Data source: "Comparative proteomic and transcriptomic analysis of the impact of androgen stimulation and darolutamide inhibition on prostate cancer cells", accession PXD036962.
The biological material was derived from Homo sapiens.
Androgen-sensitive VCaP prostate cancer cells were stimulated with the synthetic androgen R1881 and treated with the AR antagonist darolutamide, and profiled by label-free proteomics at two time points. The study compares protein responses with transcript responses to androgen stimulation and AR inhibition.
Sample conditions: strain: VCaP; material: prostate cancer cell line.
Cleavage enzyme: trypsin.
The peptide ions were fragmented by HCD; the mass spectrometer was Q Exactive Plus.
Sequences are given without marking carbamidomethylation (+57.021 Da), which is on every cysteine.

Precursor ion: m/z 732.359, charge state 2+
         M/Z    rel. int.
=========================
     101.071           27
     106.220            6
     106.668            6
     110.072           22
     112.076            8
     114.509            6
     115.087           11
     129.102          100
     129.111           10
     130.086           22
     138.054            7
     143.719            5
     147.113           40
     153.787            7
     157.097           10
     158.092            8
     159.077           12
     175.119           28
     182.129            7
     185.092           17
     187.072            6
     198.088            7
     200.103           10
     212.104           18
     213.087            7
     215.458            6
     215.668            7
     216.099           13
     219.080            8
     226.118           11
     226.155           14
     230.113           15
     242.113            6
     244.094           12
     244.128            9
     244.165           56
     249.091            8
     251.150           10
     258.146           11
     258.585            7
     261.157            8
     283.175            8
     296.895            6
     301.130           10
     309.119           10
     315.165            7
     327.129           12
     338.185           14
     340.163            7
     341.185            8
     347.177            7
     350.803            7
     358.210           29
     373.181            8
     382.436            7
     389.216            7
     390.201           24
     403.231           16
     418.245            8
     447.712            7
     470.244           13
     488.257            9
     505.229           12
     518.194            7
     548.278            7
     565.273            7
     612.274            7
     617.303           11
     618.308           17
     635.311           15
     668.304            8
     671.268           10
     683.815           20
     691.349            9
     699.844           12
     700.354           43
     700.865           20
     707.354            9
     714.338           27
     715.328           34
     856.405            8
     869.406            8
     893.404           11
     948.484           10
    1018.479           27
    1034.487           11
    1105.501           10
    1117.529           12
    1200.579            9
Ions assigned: {"y1": 147.113, "y3": 390.201, "y4": 505.229, "y5": 618.308, "y9": 1018.479, "y10": 1117.529, "y12++": 668.304, "b3": 347.177, "y1-H2O": 129.102, "y1-NH3": 130.086, "y2-H2O": 258.146, "y11-CH4SO": 1200.579, "b2-H2O": 182.129, "b3-CH4SO": 283.175, "b7-H2O": 700.354, "imm Q": 101.071}
Peptide: KAM(ox)VSNAQLDNEK [0.99]
Elemental formula: C59H102N18O23S; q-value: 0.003; Order taken from the database: A2-M3, S5-Q8, N11-E12